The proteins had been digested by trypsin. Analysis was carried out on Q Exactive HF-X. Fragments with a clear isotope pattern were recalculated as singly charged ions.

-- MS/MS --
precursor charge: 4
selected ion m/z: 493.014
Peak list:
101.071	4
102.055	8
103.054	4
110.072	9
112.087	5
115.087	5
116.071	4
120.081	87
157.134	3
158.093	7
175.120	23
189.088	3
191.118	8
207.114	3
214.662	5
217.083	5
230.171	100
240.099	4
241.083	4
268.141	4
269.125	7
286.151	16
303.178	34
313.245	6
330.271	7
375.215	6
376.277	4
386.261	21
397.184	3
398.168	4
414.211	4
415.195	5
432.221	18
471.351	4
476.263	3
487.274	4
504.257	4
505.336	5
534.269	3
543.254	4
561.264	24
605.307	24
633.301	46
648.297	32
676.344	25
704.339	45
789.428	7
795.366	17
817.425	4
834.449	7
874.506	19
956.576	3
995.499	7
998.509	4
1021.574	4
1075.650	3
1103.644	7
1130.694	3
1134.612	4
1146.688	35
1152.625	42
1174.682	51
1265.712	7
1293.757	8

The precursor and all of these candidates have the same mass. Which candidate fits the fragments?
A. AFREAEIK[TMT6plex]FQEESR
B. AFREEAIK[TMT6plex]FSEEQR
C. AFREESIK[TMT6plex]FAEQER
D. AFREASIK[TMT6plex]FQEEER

B

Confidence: very high, 99%
Annotated peaks: [(101.07, "Imm-Q"), (102.06, "Imm-E"), (112.09, "Imm-R-NH3"), (120.08, "Imm-F"), (158.09, "y1-NH3"), (175.12, "y1"), (189.09, "int SE-CO"), (191.12, "a2"), (217.08, "int SE"), (230.17, "intact tag"), (286.15, "y2-NH3"), (303.18, "y2"), (375.22, "b3"), (414.21, "y3-H2O"), (415.20, "y3-NH3"), (432.22, "y3"), (471.35, "int IK[TMT6plex]"), (476.26, "a4"), (504.26, "b4"), (505.34, "int K[TMT6plex]F"), (543.25, "y4-H2O"), (561.26, "y4"), (605.31, "a5"), (633.30, "b5"), (648.30, "y5"), (676.34, "a6"), (704.34, "b6"), (789.43, "a7"), (795.37, "y6"), (817.43, "b7"), (1134.61, "y7-H2O"), (1146.69, "a8"), (1152.63, "y7"), (1174.68, "b8"), (1265.71, "y8")]